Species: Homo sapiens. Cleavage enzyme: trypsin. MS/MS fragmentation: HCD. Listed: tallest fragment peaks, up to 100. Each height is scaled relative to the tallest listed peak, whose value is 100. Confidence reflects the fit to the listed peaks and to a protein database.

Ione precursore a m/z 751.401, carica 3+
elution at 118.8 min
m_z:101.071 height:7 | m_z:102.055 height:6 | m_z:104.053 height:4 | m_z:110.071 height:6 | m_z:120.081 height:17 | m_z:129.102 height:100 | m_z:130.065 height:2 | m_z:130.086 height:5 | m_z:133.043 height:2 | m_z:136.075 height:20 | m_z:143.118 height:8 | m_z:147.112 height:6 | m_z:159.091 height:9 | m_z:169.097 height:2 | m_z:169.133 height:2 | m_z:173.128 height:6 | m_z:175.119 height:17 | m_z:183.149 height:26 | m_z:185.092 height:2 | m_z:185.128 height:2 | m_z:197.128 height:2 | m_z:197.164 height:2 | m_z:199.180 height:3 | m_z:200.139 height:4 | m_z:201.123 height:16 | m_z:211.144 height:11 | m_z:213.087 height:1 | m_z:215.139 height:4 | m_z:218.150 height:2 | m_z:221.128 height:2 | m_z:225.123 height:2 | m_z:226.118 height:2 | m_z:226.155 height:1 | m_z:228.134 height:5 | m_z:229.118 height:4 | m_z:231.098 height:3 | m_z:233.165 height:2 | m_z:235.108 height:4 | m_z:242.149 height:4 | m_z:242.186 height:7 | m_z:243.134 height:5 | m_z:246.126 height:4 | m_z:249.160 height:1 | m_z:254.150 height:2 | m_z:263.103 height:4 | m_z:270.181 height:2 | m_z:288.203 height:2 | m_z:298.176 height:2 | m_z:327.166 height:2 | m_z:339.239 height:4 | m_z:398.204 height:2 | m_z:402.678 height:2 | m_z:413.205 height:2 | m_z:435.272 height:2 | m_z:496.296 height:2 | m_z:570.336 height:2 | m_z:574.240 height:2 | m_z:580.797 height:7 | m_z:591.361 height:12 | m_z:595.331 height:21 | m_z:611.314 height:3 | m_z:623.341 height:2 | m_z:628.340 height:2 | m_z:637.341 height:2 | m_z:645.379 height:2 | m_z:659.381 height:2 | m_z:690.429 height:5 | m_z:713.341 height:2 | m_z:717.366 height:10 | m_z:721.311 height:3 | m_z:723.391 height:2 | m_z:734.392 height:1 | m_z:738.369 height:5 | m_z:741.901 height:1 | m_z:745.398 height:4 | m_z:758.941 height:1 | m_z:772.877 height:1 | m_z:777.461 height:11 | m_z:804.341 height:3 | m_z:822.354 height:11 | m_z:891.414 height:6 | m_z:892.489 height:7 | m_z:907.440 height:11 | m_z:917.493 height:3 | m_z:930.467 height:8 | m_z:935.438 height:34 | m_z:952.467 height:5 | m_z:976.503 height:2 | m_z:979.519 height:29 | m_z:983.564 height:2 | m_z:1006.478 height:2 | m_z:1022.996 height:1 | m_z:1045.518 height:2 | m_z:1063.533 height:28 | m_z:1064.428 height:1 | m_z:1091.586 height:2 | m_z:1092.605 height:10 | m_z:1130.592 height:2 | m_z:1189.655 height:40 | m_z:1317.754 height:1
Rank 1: ERC[Carbamidomethyl]QFTLKPISDSVGVFLR (prob. 99%)
Mods: carbamidomethylation on C3
Share of listed intensity explained: 57%
Organism: Homo sapiens
Precursor neutral mass: 2251.181 Da
Ion assignments: 1189.655 y11; 935.438 b7; 979.519 y9; 1063.533 b8; 183.149 internal PI-CO; 595.331 y11++; 120.081 imm F; 175.119 y1; 201.123 internal IS; 591.361 y5; 777.461 y7; 211.144 internal PI; 907.440 a7; 822.354 b6; 1092.605 y10; 580.797 b9++; 892.489 y8; 101.071 imm Q; 242.186 internal LK; 102.055 a1; 173.128 internal IS-CO; 738.369 b12++; 690.429 y6; 745.398 p-H2O+++; 339.239 internal LKP; 215.139 internal TL; 721.311 b5; 804.341 b6-H2O; 628.340 b10-H2O++; 637.341 b10++; 197.128 internal TL-H2O; 298.176 internal PIS; 1045.518 b8-H2O; 659.381 y12++; 435.272 y3; 413.205 internal PISD; 402.678 b6-H2O++; 574.240 b4; 133.043 imm C(cam); 288.203 y2; 226.155 internal KP; 772.877 b13-H2O++; 1317.754 y12